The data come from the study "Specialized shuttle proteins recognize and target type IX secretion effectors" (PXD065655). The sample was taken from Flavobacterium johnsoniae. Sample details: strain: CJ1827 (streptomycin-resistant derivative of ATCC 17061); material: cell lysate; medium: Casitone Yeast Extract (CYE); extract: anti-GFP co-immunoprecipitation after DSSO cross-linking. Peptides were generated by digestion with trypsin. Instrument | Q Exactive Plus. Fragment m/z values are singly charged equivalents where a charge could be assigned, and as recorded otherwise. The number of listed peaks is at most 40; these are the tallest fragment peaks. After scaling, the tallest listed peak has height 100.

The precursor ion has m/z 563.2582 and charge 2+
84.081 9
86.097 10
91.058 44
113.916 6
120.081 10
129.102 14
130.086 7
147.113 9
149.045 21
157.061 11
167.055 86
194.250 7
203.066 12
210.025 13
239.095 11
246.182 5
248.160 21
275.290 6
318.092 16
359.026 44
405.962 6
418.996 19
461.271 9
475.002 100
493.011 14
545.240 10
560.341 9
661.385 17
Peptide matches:
1. SDDM(ox)TVNVTK, secure
Molecular formula: C44H76N12O20S
Calculated monoisotopic mass: 1124.5020 Da
Mass error: -0.1 ppm
Bonds covered: 7 of 9
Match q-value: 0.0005
Protein: Large ribosomal subunit assembly factor BipA (bipA, A0A1M5JGF5)
Location: 526-535
Protein's organism: Flavobacterium johnsoniae
Neutral mass: 1124.502 Da
Residues the ladder does not order: S1-D2, N7-V8
Peaks accounted for: 84.081 -> immonium K-NH3; 129.102 -> y1-H2O; 130.086 -> y1-NH3; 147.113 -> y1; 203.066 -> b2; 248.160 -> y2; 318.092 -> b3; 461.271 -> y4; 560.341 -> y5; 661.385 -> y6